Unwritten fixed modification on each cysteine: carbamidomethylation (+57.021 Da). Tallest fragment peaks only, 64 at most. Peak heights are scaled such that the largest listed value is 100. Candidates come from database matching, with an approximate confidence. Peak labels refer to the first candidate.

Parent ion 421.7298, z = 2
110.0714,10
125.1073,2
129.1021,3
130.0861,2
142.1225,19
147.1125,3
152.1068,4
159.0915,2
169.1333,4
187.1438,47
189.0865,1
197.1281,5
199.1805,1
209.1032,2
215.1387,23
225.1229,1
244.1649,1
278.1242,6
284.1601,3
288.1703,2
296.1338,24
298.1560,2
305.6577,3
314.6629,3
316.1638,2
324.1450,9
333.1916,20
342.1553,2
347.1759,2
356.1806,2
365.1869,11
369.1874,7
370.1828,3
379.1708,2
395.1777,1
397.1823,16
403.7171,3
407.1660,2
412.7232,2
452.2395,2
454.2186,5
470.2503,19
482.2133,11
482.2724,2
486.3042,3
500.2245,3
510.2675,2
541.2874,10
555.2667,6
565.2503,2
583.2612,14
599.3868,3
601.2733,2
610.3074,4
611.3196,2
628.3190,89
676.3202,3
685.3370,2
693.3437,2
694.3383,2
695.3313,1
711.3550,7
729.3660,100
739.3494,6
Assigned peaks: 147.1125 = y1, 333.1916 = y2, 470.2503 = y3, 541.2874 = y4, 628.3190 = y5, 314.6629 = y5^2, 729.3660 = y6, 365.1869 = y6^2, 215.1387 = b2, 510.2675 = b5, 129.1021 = y1-H2O, 130.0861 = y1-NH3, 316.1638 = y2-NH3, 452.2395 = y3-H2O, 610.3074 = y5-H2O, 305.6577 = y5-H2O^2, 711.3550 = y6-H2O, 356.1806 = y6-H2O^2, 197.1281 = b2-H2O, 284.1601 = b3-H2O, 187.1438 = a2, 482.2724 = a5, 412.7232 = p-H2O^2, 189.0865 = internal TS, 209.1032 = internal AH, 278.1242 = internal SAH-H2O, 296.1338 = internal SAH, 324.1450 = internal HW, 397.1823 = internal TSAH, 482.2133 = internal SAHW, 110.0714 = immonium H, 159.0915 = immonium W
Candidates, best first:
- ITSAHWK	secure
PTMs: none
Explained intensity: 79%
Protein: E3 ubiquitin-protein ligase UBR4 (UBR4, Q5T4S7)
Protein positions: 4191-4197
Precursor neutral mass: 841.445 Da
Order taken from the database: none

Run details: The sample material stems from Homo sapiens. The fragments were produced by HCD.